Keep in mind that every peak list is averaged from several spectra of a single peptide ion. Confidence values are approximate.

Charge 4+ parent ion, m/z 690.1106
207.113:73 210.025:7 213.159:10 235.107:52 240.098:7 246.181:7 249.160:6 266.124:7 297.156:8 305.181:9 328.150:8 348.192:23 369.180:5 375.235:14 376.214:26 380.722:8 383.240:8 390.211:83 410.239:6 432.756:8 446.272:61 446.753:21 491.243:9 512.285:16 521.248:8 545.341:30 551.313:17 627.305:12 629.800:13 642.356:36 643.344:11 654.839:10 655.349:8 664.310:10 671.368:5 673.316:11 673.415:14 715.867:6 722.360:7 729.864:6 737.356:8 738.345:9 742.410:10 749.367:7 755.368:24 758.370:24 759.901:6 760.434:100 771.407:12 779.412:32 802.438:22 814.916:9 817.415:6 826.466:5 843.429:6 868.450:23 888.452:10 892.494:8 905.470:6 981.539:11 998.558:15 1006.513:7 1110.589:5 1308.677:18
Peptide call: AYIVSQ(+0.98)GHLIAHGTPTEILQDEHVK
ID confidence: 99%
Formula: C123H193N33O39
Calculated monoisotopic mass: 2756.4133 Da
Protein match: Lipopolysaccharide export system ATP-binding protein LptB (lptB, P0A9V1)
Location: 207-231
Taxon: Escherichia coli
Order taken from the database: A1-Y2, V4-T14, P15-T16, V24-K25
Peak annotations:
- 207.113: a_2
- 235.107: b_2
- 246.181: y_2
- 266.124: internal AHG
- 328.150: internal PTE
- 348.192: b_3
- 369.180: y_6-H2O 2+
- 383.240: y_3
- 512.285: y_4
- 627.305: y_5
- 654.839: y_11 2+
- 655.349: y_11 2+ isotope
- 737.356: y_6-H2O
- 738.345: y_6-NH3
- 755.368: y_6
- 868.450: y_7
- 981.539: y_8
- 1110.589: y_9
- 1308.677: y_11

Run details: The sample material stems from Escherichia coli. Fragmentation = HCD.